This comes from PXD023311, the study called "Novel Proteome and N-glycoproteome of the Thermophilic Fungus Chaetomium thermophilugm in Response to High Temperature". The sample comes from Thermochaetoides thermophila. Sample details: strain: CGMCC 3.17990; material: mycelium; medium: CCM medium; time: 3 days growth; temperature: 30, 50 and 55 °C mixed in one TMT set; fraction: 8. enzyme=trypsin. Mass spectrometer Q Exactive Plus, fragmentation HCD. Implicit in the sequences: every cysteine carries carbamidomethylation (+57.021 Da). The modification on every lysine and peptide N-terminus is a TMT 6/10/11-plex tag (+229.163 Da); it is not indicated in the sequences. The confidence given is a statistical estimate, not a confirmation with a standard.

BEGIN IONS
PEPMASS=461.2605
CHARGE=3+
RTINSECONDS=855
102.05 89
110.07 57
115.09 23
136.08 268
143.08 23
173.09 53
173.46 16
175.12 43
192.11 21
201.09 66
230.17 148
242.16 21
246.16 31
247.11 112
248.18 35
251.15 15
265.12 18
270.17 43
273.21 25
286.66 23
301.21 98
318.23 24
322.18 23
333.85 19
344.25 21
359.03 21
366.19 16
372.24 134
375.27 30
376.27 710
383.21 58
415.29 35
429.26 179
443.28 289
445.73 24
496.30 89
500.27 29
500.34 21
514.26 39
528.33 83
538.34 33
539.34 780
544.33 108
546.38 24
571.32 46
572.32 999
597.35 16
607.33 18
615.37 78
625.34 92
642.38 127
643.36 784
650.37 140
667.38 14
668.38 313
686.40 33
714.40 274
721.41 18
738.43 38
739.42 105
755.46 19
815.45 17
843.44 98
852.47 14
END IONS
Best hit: AAAEAAEYK [secure, 99%]
PTMs: only the fixed ones
Calculated mass: 1380.7655 Da
Precursor mass error: -4.2 ppm
Share of listed intensity explained: 80%
Bonds covered: 8 of 8
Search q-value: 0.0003
Taxon: Chaetomium thermophilum
Observed mass: 1380.760 Da
Order not shown by the fragments: none
Peak assignments: 376.27: y1+ +K, 539.34: y2+ +Y, 270.17: y2++, 668.38: y3+ +E, 739.42: y4+ +A, 301.21: b1+ +A, 372.24: b2+ +A, 443.28: b3+ +A, 572.32: b4+ +E, 643.36: b5+ +A, 714.40: b6+ +A, 843.44: b7+ +E, 650.37: y3-H2O+, 721.41: y4-H2O+, 273.21: a1+, 344.25: a2+, 415.29: a3+, 544.33: a4+, 615.37: a5+, 686.40: a6+, 815.45: a7+, 115.09: AA-CO internal, 143.08: AA internal, 173.09: AE-CO internal, 201.09: AE internal, 102.05: imm. E, 136.08: imm. Y, 230.17: whole tag